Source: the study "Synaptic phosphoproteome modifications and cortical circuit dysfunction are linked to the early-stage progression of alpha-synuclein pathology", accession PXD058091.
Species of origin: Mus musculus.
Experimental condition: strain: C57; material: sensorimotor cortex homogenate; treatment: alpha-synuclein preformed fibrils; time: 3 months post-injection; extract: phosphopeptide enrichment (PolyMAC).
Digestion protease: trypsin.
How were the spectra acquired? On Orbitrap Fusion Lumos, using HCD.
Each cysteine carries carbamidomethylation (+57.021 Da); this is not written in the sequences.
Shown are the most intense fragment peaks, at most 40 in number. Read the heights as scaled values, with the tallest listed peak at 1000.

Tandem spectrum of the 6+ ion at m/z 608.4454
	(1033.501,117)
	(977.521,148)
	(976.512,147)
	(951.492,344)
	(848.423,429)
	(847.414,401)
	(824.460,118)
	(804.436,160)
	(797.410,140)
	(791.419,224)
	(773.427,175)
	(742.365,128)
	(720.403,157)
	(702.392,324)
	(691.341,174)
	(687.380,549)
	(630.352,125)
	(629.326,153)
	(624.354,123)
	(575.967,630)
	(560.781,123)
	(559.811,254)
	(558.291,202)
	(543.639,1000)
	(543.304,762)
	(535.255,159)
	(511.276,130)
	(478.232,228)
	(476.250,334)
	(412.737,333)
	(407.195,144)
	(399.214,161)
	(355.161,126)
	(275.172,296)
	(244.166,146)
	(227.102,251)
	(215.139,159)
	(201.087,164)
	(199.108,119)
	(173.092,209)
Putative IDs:
  AEPEKS[+79.9663]EGAAEEQPEPAPAPEQEAAAPGPAAGGEAPK (prob. 0.60)
Observed mass: 3644.629 Da
Ions assigned:
  173.092 a2
  201.087 b2
  244.166 y2
  399.214 y9++
  476.250 y11++
  558.291 y6
  629.326 y7
  797.410 y9
  951.492 y11
Probably mixed in: EIVHIQAGQCGNQIGAK [z=3] - y3 275.172, y7 687.380, b6 720.403, y8 847.414